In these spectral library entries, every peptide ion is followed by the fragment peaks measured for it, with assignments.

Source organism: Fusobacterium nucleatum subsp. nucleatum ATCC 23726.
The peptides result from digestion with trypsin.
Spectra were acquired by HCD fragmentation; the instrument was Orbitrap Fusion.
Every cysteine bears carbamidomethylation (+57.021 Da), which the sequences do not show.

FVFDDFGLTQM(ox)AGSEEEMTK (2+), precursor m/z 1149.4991
173.45 : 72,
204.13 : 14,
212.10 : 14,
215.14 : 11,
216.10 : 12 AGS internal,
217.10 : 9,
219.15 : 100 a2,
221.13 : 13,
228.13 : 10,
230.11 : 17,
235.11 : 10,
237.12 : 12,
242.15 : 28,
247.14 : 54 b2,
248.16 : 28 y2,
249.12 : 23,
261.16 : 10,
263.10 : 25,
265.12 : 8,
314.15 : 28,
318.18 : 10,
319.16 : 9,
320.12 : 16 DFG internal,
321.20 : 12,
325.19 : 12 LTQ-18 internal,
343.20 : 11 LTQ internal,
349.19 : 13,
378.13 : 63 FDD internal,
379.20 : 23 y3,
396.19 : 16,
410.17 : 9,
417.14 : 9,
427.23 : 12,
435.15 : 12 DDFG internal,
477.20 : 10 VFDD internal,
490.23 : 13 y4-18,
497.20 : 14,
505.24 : 15,
508.24 : 22 y4,
509.24 : 14 b4,
525.20 : 14 FDDF internal,
526.27 : 9,
528.27 : 8,
582.22 : 11,
616.34 : 9,
619.28 : 12 y5-18,
637.29 : 25 y5,
695.31 : 9,
766.33 : 10 y6,
776.39 : 22,
853.36 : 12 y7,
891.42 : 21,
910.38 : 49 y8,
981.42 : 39 y9,
1019.51 : 13,
1064.46 : 24 y10-64,
1128.46 : 16 y10,
1175.49 : 17,
1192.52 : 9 y11-64,
1239.49 : 11 y11-17,
1293.57 : 33 y12-64,
1357.56 : 17 y12,
1400.70 : 23,
1463.67 : 24 y14-64
Reliability: almost certain, 99%

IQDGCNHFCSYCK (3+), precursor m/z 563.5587
147.11 : 81 y1,
149.16 : 19,
149.17 : 29,
149.17 : 40,
149.18 : 22,
149.19 : 18,
155.08 : 32,
157.13 : 29,
158.09 : 29,
173.45 : 19,
175.12 : 55,
185.13 : 29,
193.10 : 55,
221.09 : 28,
225.12 : 16 b2-17,
242.15 : 17 b2,
257.14 : 17,
280.14 : 19,
285.14 : 22,
289.13 : 18 y2-18,
289.16 : 67,
290.12 : 15 y2-17,
307.14 : 100 y2,
319.10 : 16,
347.10 : 33,
388.20 : 19,
391.23 : 22,
404.19 : 18,
448.26 : 39,
452.23 : 21,
452.73 : 23,
453.22 : 36,
474.27 : 21,
492.75 : 30,
493.24 : 69,
509.27 : 29,
509.77 : 47,
517.27 : 26,
545.16 : 16,
556.19 : 21,
557.24 : 26 y4,
618.37 : 15,
619.32 : 16,
620.33 : 18,
637.33 : 29,
638.33 : 41,
666.75 : 30 y10(2+),
667.24 : 16,
695.22 : 24,
717.27 : 29 y5,
724.27 : 27 y11(2+),
731.26 : 17,
733.39 : 24,
751.36 : 20,
761.35 : 21,
779.78 : 29 y12-17(2+),
817.38 : 19,
832.41 : 25,
847.43 : 24,
848.42 : 41,
864.34 : 50 y6,
903.45 : 34,
1001.40 : 24 y7,
1071.34 : 16
Reliability: almost certain, 99%